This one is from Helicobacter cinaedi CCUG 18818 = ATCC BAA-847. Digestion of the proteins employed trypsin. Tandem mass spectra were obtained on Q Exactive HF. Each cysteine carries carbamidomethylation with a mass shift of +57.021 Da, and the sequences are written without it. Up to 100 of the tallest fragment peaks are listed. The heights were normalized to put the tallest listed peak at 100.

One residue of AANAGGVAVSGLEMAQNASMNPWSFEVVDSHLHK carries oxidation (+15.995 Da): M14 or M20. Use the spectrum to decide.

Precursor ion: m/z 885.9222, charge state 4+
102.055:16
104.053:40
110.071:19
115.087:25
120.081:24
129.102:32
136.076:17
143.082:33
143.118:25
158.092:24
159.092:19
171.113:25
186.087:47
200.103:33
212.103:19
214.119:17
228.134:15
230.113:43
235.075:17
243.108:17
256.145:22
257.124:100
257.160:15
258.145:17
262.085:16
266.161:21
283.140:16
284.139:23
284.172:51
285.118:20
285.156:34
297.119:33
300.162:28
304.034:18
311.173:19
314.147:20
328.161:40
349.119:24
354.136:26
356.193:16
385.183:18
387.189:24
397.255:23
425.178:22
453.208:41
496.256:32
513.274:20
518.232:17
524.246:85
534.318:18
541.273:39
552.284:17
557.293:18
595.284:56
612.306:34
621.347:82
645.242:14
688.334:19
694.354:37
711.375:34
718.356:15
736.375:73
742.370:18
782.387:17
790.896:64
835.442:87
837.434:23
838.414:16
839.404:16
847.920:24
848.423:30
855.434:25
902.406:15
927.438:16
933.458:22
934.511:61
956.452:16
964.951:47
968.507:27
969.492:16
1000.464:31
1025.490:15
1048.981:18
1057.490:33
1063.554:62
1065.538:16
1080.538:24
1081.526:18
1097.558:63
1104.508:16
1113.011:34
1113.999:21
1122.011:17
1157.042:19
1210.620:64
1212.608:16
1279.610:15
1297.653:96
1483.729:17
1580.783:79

A fit to y16++ at 964.951, y17++ at 1000.464 and y18++ at 1057.490 is obtained with M20 and not with M14. Result: site M20, AANAGGVAVSGLEMAQNASM[+15.9949]NPWSFEVVDSHLHK.

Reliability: secure
Peaks accounted for: 102.055 is E immonium | 104.053 is M immonium | 110.071 is H immonium | 115.087 is a2 | 120.081 is F immonium | 129.102 is y1-H2O | 143.082 is b2 | 143.118 is internal-VA-CO | 158.092 is internal-AN-CO | 159.092 is W immonium | 171.113 is internal-VA | 186.087 is internal-AN | 200.103 is internal-AQ | 212.103 is internal-NP | 214.119 is internal-GGV | 228.134 is internal-GVA | 235.075 is internal-SM[+15.9949] | 243.108 is internal-QN | 256.145 is internal-PW-CO | 257.124 is b3 | 258.145 is internal-AVS | 262.085 is internal-M[+15.9949]N | 266.161 is y2-H2O | 284.139 is internal-PW | 284.172 is y2 | 285.156 is internal-AGGV | 314.147 is internal-AQN | 328.161 is b4 | 349.119 is internal-SM[+15.9949]N | 385.183 is b5 | 387.189 is internal-SGLE | 397.255 is y3 | 425.178 is b6-NH3 | 453.208 is internal-DSHL | 513.274 is a7 | 524.246 is b7-NH3 | 534.318 is y4 | 541.273 is b7 | 595.284 is b8-NH3 | 612.306 is b8 | 621.347 is y5 | 694.354 is b9-NH3 | 711.375 is b9 | 718.356 is y6-H2O | 736.375 is y6 | 742.370 is y12++ | 782.387 is y13-NH3++ | 790.896 is y13++ | 835.442 is y7 | 839.404 is y14-NH3++ | 847.920 is y14++ | 848.423 is y14++ isotope | 855.434 is b11 | 934.511 is y8 | 964.951 is y16++ | 968.507 is b12 | 1000.464 is y17++ | 1025.490 is y18-CH4SO++ | 1048.981 is y18-NH3++ | 1057.490 is y18++ | 1063.554 is y9 | 1080.538 is b13-NH3 | 1097.558 is b13 | 1113.011 is y19-NH3++ | 1157.042 is y20++ | 1210.620 is y10 | 1297.653 is y11 | 1483.729 is y12 | 1580.783 is y13